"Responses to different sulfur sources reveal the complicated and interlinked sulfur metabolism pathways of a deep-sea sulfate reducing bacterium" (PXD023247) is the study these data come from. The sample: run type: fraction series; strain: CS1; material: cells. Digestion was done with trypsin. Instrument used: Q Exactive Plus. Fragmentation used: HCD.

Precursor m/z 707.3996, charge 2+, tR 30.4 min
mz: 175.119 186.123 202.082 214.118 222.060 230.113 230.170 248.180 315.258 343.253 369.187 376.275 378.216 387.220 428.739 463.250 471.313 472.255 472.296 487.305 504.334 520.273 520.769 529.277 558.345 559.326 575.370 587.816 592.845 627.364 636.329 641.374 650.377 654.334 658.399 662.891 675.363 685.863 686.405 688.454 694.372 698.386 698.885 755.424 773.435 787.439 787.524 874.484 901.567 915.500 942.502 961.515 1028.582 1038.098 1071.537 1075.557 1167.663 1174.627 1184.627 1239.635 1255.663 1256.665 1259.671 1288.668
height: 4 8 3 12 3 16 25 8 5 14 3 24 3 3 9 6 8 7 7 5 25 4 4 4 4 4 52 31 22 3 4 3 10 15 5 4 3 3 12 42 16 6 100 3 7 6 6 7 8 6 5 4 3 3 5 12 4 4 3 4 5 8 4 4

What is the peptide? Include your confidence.
[TMT6plex]-LESVEQIRPN
Certainty: confident

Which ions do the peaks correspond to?
698.885 is precursor-NH3^2+; 230.170 is intact tag; 592.845 is b8^2+; 230.113 is y2; 343.253 is b1; 472.296 is b2; 787.439 is b5; 698.386 is precursor-H2O^2+; 915.500 is b6; 1071.537 is y9; 315.258 is a1; 942.502 is y8; 658.399 is b4; 1167.663 is b8-NH3; 559.326 is b3; 641.374 is b9^2+; 627.364 is y5; 1028.582 is b7; 369.187 is y3-NH3

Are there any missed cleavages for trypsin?
No missed sites.

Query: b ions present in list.
b1, b2, b3, b4, b5, b6, b7, b8 and b9.

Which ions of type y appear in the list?
y2, y5, y8 and y9.

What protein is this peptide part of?
Tol-pal system protein YbgF (ygbF, A0A6P1ZIG2), residues 41 to 50.